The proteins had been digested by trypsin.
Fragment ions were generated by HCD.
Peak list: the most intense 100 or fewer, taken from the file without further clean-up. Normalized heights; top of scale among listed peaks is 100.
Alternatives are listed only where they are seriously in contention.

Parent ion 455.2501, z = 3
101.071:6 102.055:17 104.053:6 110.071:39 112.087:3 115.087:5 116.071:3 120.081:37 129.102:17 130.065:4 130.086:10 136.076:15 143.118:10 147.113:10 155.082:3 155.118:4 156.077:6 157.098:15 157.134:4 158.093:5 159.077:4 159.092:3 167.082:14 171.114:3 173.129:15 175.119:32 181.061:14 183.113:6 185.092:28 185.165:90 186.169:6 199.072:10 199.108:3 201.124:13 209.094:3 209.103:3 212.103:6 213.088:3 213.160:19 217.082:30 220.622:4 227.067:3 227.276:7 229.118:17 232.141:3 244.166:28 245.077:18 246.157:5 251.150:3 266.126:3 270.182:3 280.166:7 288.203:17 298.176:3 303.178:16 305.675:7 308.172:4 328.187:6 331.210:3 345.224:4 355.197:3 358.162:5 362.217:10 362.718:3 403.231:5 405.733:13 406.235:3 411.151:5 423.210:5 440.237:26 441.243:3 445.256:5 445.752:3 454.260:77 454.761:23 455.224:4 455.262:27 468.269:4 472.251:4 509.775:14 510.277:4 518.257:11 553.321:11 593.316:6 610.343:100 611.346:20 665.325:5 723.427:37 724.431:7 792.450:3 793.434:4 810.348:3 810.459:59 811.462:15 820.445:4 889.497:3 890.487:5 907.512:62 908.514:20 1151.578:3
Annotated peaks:
101.071 imm Q
102.055 imm E
110.071 imm H
112.087 imm R-NH3
143.118 int(IG-CO)
157.098 int(PS-CO)
158.093 y1-NH3
167.082 int(PS-H2O)
171.114 int(IG)
173.129 int(SI-CO)
175.119 y1
183.113 int(SI-H2O)
185.092 int(PS)
185.165 a2
186.169 a2 iso1
201.124 int(SI)
213.160 b2
217.082 int(DE-CO)
220.622 y3^2
227.067 int(DE-H2O)
229.118 int(LD)
245.077 int(DE)
251.150 int(LH)
266.126 int(HQ)
280.166 int(PSI-H2O)
298.176 int(PSI)
303.178 y2
305.675 y5^2
308.172 int(GLH)
328.187 b3
355.197 int(PSIG)
358.162 int(LDE)
362.217 y6^2
362.718 y6^2 iso1
405.733 y7^2
406.235 y7^2 iso1
423.210 y3-NH3
440.237 y3
441.243 y3 iso1
445.256 y8-H2O^2
509.775 y9-H2O^2
510.277 y9-H2O^2 iso1
553.321 y4
593.316 y5-NH3
610.343 y5
611.346 y5 iso1
723.427 y6
724.431 y6 iso1
792.450 y7-H2O
793.434 y7-NH3
810.459 y7
811.462 y7 iso1
889.497 y8-H2O
890.487 y8-NH3
907.512 y8
908.514 y8 iso1
1151.578 y10
Candidate sequences:
1) VLDEPSIGLHQR | 99%
Modifications: none | Formula: C59H98N18O19 | Explained intensity: 68% | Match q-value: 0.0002 | Observed mass: 1362.728 Da | Stretches of unproven order: V1-L2